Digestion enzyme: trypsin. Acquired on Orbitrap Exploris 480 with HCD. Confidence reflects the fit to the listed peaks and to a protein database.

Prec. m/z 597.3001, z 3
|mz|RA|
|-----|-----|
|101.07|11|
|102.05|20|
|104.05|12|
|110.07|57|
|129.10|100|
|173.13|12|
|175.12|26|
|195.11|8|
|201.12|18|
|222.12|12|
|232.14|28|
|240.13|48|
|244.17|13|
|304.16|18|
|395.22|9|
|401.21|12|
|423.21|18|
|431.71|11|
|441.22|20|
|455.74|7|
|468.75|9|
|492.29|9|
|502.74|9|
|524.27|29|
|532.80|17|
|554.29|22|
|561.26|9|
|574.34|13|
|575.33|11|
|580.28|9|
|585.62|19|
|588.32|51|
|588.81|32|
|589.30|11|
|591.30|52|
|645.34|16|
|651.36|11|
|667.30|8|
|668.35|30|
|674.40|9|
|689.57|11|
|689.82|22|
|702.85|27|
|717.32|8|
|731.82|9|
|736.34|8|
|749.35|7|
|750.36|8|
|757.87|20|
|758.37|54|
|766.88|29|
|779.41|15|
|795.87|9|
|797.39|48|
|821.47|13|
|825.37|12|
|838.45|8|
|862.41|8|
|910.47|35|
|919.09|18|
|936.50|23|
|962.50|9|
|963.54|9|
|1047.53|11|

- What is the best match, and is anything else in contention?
    EKQDLEHLENLHER - confident

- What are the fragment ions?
  101.07 immonium Q
102.05 a1
110.07 immonium H
175.12 y1
240.13 b2-H2O
304.16 y2
423.21 y3-H2O
431.71 b7-H2O++
441.22 y3
455.74 y7++
524.27 y8++
580.28 y9-NH3++
591.30 precursor-H2O+++
645.34 y10++
668.35 y5
702.85 y11++
757.87 y12-H2O++
758.37 y12-NH3++
766.88 y12++
797.39 y6
862.41 b7-H2O
910.47 y7
1047.53 y8

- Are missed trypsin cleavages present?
  No cut occurred after K2, so the count is 1.